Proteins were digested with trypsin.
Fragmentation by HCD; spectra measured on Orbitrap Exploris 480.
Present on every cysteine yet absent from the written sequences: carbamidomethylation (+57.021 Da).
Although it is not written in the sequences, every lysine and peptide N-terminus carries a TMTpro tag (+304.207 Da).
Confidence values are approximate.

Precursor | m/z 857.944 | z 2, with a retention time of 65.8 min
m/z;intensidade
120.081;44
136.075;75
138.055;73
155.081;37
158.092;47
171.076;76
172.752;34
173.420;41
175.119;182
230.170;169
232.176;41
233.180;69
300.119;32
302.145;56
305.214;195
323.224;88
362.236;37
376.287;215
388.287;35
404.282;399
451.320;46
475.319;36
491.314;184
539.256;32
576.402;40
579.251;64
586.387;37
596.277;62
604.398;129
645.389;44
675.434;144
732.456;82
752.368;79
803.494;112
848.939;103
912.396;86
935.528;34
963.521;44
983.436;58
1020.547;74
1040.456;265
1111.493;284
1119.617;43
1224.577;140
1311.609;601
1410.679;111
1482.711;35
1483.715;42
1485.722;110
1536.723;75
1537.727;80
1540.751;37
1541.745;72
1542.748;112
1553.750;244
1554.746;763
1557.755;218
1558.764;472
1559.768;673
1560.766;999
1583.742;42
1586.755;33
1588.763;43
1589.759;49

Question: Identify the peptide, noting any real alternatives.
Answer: VSLAGACGVGGYGSR
P(correct): 0.99
Runners-up: none

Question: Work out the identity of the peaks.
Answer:
175.12  y1 +R
539.26  y5
596.28  y6 +G
752.37  y8 +GV
912.40  y9 +C
983.44  y10 +A
1040.46  y11 +G
1111.49  y12 +A
1224.58  y13 +L
1311.61  y14 +S
404.28  b1 +V
491.31  b2 +S
604.40  b3 +L
675.43  b4 +A
732.46  b5 +G
803.49  b6 +A
963.52  b7 +C
1020.55  b8 +G
1119.62  b9 +V
158.09  y1-NH3
302.15  y3-NH3
579.25  y6-NH3
586.39  b3-H2O
376.29  a1
576.40  a3
935.53  a7
848.94  precursor-H2O++
136.08  Y immonium
305.21  tag ion

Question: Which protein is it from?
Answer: Keratin, type II cytoskeletal 5 (KRT5, P13647), residues 49 to 63.